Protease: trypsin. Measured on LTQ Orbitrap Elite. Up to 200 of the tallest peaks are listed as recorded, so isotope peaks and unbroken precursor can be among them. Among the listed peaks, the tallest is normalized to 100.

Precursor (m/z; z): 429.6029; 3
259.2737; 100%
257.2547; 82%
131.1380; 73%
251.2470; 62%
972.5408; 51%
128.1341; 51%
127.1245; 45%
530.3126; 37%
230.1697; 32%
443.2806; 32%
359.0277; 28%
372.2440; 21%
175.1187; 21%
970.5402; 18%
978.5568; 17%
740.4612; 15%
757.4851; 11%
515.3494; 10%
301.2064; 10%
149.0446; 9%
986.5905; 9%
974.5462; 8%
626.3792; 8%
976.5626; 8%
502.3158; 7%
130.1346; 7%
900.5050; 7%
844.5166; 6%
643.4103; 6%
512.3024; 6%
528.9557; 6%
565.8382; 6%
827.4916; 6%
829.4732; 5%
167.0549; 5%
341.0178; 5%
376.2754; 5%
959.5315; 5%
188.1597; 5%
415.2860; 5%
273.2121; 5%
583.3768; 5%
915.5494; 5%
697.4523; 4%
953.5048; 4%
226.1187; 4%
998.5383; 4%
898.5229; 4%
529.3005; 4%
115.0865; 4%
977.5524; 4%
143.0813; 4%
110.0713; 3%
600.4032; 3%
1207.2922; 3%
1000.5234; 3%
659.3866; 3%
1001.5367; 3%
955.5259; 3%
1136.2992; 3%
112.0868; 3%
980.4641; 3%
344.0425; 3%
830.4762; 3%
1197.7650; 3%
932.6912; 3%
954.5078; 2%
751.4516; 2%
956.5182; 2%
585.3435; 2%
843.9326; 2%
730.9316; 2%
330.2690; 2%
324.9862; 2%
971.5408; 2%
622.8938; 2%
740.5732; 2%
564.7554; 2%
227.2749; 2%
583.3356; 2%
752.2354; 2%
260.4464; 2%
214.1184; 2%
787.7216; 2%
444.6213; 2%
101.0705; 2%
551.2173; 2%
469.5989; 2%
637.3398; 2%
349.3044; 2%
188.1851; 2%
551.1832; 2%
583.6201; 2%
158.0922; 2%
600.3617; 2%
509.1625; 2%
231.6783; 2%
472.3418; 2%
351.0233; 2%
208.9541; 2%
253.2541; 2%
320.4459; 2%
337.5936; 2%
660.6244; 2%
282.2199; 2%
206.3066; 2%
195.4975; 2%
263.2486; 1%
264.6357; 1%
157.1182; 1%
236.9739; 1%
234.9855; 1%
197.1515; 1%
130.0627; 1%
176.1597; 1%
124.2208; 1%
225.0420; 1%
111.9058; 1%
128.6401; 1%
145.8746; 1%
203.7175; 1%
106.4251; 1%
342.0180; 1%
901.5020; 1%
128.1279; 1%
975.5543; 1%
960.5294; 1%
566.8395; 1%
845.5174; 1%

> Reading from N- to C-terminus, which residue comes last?
Arginine, i.e. R.

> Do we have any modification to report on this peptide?
Yes, the peptide bears a TMT 6/10/11-plex tag on the N-terminus and a TMT 6/10/11-plex tag on K7.

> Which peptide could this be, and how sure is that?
{"[TMT6plex]-AAASPQK[TMT6plex]R": 0.99}

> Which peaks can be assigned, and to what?
y1+ at 175.1187, y4+ at 757.4851, y5+ at 844.5166, y6+ at 915.5494, y7+ at 986.5905, b1+ at 301.2064, b2+ at 372.2440, b3+ at 443.2806, b4+ at 530.3126, y1-NH3+ at 158.0922, y2-NH3+ at 515.3494, y3-NH3+ at 643.4103, y4-NH3+ at 740.4612, y5-NH3+ at 827.4916, y6-NH3+ at 898.5229, b4-H2O+ at 512.3024, a1+ at 273.2121, a3+ at 415.2860, a4+ at 502.3158, int(PQK[TMT6plex]) at 583.3768, immonium Q at 101.0705, immonium R-NH3 at 112.0868, intact tag at 230.1697, reporter at 127.1245, reporter at 128.1279, reporter at 128.1341, reporter at 130.1346, reporter at 131.1380, y5+ isotope at 845.5174

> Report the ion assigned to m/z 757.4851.
m/z 757.4851: y4+, the last 4 residues (PQKR), charge 1+.

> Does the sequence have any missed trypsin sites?
The peptide has 1, after K7.

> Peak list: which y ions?
y1, y4, y5, y6 and y7.

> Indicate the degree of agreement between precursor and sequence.
That is an error of -0.3 ppm, since the calculated m/z is 429.6030.